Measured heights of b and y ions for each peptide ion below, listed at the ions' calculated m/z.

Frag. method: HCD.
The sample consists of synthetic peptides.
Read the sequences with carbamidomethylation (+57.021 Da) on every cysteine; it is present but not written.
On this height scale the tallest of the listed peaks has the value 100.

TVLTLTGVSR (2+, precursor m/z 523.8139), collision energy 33
175.119	9	y(1)
201.123	52	b(2)
262.151	3	y(2)
314.207	8	b(3)
361.219	2	y(3)
415.255	6	b(4)
418.241	17	y(4)
423.756	1	y(8)^2+
519.289	39	y(5)
632.373	32	y(6)
733.420	66	y(7)
846.504	100	y(8)
945.573	1	y(9)

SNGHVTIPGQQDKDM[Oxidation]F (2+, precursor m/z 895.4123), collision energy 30
166.086	6	y(1)
313.122	5	y(2)
396.163	42	b(4)
495.231	37	b(5)
556.244	12	y(4)
596.279	32	b(6)
671.271	6	y(5)
709.363	44	b(7)
739.355	11	b(14)^2+
812.873	14	b(15)^2+
863.437	37	b(9)
1081.462	100	y(9)
1194.546	8	y(10)
1295.594	14	y(11)

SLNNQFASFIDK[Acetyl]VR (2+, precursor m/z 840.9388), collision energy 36
175.119	27	y(1)
201.123	19	b(2)
274.187	9	y(2)
315.166	8	b(3)
429.209	13	b(4)
444.293	58	y(3)
557.268	6	b(5)
559.320	30	y(4)
672.404	25	y(5)
704.349	3	b(12)^2+
819.472	31	y(6)
906.504	78	y(7)
977.541	100	y(8)
1124.610	82	y(9)
1252.668	16	y(10)
1366.711	10	y(11)
1480.754	4	y(12)

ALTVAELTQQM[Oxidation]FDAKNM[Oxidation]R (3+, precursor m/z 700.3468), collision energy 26
175.119	1	y(1)
185.128	18	b(2)
286.176	19	b(3)
385.245	5	b(4)
436.197	4	y(3)
449.216	2	y(7)^2+
456.282	4	b(5)
522.734	2	y(8)^2+
564.292	2	y(4)
585.324	3	b(6)
586.763	4	y(9)^2+
635.329	6	y(5)
650.792	7	y(10)^2+
698.408	1	b(7)
701.316	32	y(11)^2+
750.356	3	y(6)
757.858	25	y(12)^2+
822.379	40	y(13)^2+
857.898	100	y(14)^2+
897.425	3	y(7)
907.432	26	y(15)^2+
957.956	40	y(16)^2+
1044.460	2	y(8)
1172.519	2	y(9)
1300.577	1	y(10)

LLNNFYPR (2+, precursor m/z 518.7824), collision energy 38
175.119	20	y(1)
227.175	18	b(2)
272.172	49	y(2)
341.218	3	b(3)
435.235	34	y(3)
582.303	33	y(4)
696.346	35	y(5)
810.389	100	y(6)
923.473	18	y(7)

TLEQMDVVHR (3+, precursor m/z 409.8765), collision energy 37
156.593	5	y(2)^2+
175.119	100	y(1)
206.127	4	y(3)^2+
215.139	34	b(2)
255.661	3	y(4)^2+
312.178	73	y(2)
313.174	11	y(5)^2+
344.182	3	b(3)
378.695	1	y(6)^2+
411.246	82	y(3)
472.240	2	b(4)
510.315	72	y(4)
625.342	64	y(5)
756.382	49	y(6)
884.441	5	y(7)
1013.483	2	y(8)

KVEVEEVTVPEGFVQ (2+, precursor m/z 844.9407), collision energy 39
147.076	100	y(1)
228.171	5	b(2)
246.145	46	y(2)
357.213	12	b(3)
393.213	2	y(3)
450.235	3	y(4)
456.282	15	b(4)
579.277	1	y(5)
585.324	11	b(5)
676.330	18	y(6)
714.367	15	b(6)
813.435	12	b(7)
914.483	12	b(8)
1013.551	13	b(9)

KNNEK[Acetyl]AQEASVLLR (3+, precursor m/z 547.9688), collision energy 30
175.119	11	y(1)
243.145	3	b(2)
250.681	2	y(4)^2+
288.203	12	y(2)
328.672	30	b(5)^2+
329.716	2	y(6)^2+
357.188	4	b(3)
364.190	18	b(6)^2+
401.287	39	y(3)
428.220	11	b(7)^2+
458.267	1	y(8)^2+
486.231	10	b(4)
492.741	22	b(8)^2+
500.355	30	y(4)
528.259	5	b(9)^2+
571.775	3	b(10)^2+
587.388	100	y(5)
621.310	3	b(11)^2+
656.336	46	b(5)
658.425	87	y(6)
727.373	47	b(6)
787.467	69	y(7)
855.432	19	b(7)
915.526	18	y(8)
984.474	9	b(8)
986.563	7	y(9)
1055.512	3	b(9)
1142.544	1	b(10)

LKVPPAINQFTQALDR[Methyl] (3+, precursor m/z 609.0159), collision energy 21
189.135	4	y(1)
242.186	34	b(2)
304.162	8	y(2)
308.674	6	y(5)^2+
341.255	31	b(3)
359.198	15	y(6)^2+
360.244	3	b(7)^2+
417.246	20	y(3)
432.732	9	y(7)^2+
438.307	6	b(4)
481.295	32	b(9)^2+
488.283	32	y(4)
496.762	7	y(8)^2+
553.783	28	y(9)^2+
554.829	40	b(10)^2+
605.353	32	b(11)^2+
606.397	12	b(6)
610.325	4	y(10)^2+
616.341	36	y(5)
645.844	2	y(11)^2+
669.382	20	b(12)^2+
694.370	13	y(12)^2+
704.901	18	b(13)^2+
717.389	67	y(6)
719.481	22	b(7)
742.896	100	y(13)^2+
761.443	6	b(14)^2+
792.431	36	y(14)^2+
818.956	3	b(15)^2+
833.524	8	b(8)
856.478	1	y(15)^2+
864.457	31	y(7)
961.583	10	b(9)
992.516	8	y(8)
1106.559	5	y(9)
1108.651	7	b(10)
1209.699	3	b(11)

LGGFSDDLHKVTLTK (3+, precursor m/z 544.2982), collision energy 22
171.113	15	b(2)
228.134	4	b(3)
375.203	3	b(4)
470.303	4	y(8)^2+
527.816	2	y(9)^2+
535.767	1	b(10)^2+
561.361	1	y(5)
585.330	3	y(10)^2+
628.846	24	y(11)^2+
692.289	2	b(7)
702.380	9	y(12)^2+
730.891	61	y(13)^2+
742.891	1	b(14)^2+
759.402	100	y(14)^2+

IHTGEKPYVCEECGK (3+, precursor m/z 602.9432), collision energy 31
147.113	17	y(1)
204.134	17	y(2)
251.150	94	b(2)
352.198	10	b(3)
364.165	29	y(3)
391.644	6	y(6)^2+
463.740	3	b(8)^2+
493.208	13	y(4)
538.262	5	b(5)
571.236	15	y(9)^2+
593.290	16	b(10)^2+
622.250	18	y(5)
635.284	18	y(10)^2+
728.316	17	y(12)^2+
778.840	100	y(13)^2+
782.281	54	y(6)
802.348	5	b(13)^2+
847.369	5	y(14)^2+
881.349	30	y(7)
1044.412	15	y(8)
1141.465	71	y(9)

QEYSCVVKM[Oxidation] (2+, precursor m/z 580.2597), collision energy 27
166.053	41	y(1)
258.108	32	b(2)
294.148	100	y(2)
326.661	6	y(5)^2+
370.177	7	y(6)^2+
393.217	45	y(3)
421.172	9	b(3)
451.709	19	y(7)^2+
492.285	29	y(4)
508.204	5	b(4)
652.316	34	y(5)
739.348	59	y(6)
767.303	4	b(6)
866.371	5	b(7)
902.411	62	y(7)
994.466	2	b(8)
1031.454	9	y(8)